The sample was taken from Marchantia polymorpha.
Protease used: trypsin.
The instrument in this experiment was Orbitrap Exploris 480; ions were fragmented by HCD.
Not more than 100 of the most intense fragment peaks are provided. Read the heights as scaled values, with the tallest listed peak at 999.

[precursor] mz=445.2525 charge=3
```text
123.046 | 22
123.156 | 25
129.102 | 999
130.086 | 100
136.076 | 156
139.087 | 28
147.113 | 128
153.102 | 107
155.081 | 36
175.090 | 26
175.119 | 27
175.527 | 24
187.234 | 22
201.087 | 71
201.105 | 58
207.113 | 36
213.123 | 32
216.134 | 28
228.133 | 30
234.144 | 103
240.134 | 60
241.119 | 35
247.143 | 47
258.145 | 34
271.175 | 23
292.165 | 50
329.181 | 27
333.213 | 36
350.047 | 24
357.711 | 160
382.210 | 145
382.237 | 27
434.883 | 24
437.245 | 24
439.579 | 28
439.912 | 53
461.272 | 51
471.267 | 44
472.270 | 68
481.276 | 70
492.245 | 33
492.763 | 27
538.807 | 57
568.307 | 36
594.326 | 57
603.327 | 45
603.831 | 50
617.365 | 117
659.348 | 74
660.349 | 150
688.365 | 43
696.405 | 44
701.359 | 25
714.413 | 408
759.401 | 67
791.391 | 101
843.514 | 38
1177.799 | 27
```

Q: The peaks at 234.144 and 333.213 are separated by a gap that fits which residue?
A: The two peaks differ by 99.069; this matches valine (V), residue mass 99.068.

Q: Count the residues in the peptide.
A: Its length is 12 residues.

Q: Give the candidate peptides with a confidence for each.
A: KEAYKPGVQVSK [99%]

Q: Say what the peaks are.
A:
| m/z | ion |
|---|---|
| 129.102 | y1-H2O |
| 714.413 | y7 |
| 357.711 | y7++ |
| 136.076 | imm Y |
| 382.210 | PGVQ internal |
| 147.113 | y1 |
| 617.365 | y6 |
| 234.144 | y2 |
| 130.086 | y1-NH3 |
| 481.276 | PGVQV internal |
| 240.134 | b2-H2O |
| 538.807 | y10++ |
| 594.326 | b11++ |
| 461.272 | y4 |
| 603.831 | y11++ 13C |
| 603.327 | y11++ |
| 696.405 | y7-H2O |
| 333.213 | y3 |
| 568.307 | PGVQVS internal |
| 241.119 | b2-NH3 |
| 258.145 | b2 |
| 492.245 | b4 |
| 216.134 | y2-H2O |
| 439.579 | prec-NH3+++ |
| 329.181 | b3 |
| 492.763 | b9-NH3++ |
| 437.245 | b8++ |

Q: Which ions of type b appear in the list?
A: b2, b3, b4, b8 and b11.

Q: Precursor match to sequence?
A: Error in ppm: -3.4 (calculated m/z 445.2540).